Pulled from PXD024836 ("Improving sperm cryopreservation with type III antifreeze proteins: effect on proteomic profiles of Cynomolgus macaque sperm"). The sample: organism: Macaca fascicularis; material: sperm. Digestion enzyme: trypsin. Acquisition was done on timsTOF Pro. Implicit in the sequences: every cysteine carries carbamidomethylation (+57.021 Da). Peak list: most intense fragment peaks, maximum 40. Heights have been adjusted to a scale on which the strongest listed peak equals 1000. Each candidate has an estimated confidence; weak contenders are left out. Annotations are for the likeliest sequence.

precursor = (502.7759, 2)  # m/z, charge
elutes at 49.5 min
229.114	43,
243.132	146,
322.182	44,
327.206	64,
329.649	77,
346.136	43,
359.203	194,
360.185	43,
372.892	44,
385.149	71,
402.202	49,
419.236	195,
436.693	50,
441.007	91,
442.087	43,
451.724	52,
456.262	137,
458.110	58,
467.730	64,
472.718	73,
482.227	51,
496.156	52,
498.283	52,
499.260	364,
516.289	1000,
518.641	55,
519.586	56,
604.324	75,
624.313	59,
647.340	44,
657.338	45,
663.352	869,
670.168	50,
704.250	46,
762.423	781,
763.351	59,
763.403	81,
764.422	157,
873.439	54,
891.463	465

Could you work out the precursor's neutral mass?
1003.537 Da, the result of (m/z minus 1.00728) times 2.

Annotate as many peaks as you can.
322.182 y2+ +FR; 419.236 y3+ +P; 516.289 y4+ +P; 663.352 y5+ +F; 762.423 y6+ +V; 891.463 y7+ +E; 243.132 b2+ +IE; 499.260 y4-NH3+; 229.114 internal EV

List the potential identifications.
IEVFPPFR
Est. probability: 0.99